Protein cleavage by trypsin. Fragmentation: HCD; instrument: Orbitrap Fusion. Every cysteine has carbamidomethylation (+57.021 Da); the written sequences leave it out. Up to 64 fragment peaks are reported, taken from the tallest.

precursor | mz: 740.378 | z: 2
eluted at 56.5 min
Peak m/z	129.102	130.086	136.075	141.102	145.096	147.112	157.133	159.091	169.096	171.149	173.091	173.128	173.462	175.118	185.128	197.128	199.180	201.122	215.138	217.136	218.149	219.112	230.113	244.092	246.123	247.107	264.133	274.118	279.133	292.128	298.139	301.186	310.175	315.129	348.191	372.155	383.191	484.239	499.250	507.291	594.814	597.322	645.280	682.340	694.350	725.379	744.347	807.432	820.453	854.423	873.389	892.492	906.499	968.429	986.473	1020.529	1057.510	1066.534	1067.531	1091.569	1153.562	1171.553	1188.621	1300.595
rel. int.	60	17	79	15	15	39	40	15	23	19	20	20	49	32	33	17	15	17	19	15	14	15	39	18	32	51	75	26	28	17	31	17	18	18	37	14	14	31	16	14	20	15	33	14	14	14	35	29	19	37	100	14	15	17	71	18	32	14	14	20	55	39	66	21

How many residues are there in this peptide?
Peptide length = 14 residues.

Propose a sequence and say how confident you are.
QYPAEAAELFAAAK
Estimated probability: 99%

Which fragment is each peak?
136.075 imm. Y; 264.133 a_2; 1188.621 y_12; 129.102 y_1-H2O; 147.112 y_1; 298.139 internal PAE; 274.118 b_2-H2O; 1091.569 y_11; 594.814 y_12^2; 820.453 y_8; 1020.529 y_10; 201.122 y_2-NH3; 292.128 b_2; 130.086 y_1-NH3; 218.149 y_2; 372.155 b_3-NH3; 507.291 y_5

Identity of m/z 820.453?
mz=820.453; ion=y_8; description=the last 8 residues (AELFAAAK), charge 1+

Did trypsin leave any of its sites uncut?
No missed cleavages.

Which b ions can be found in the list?
b2.

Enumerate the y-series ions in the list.
y1, y2, y5, y8, y10, y11 and y12.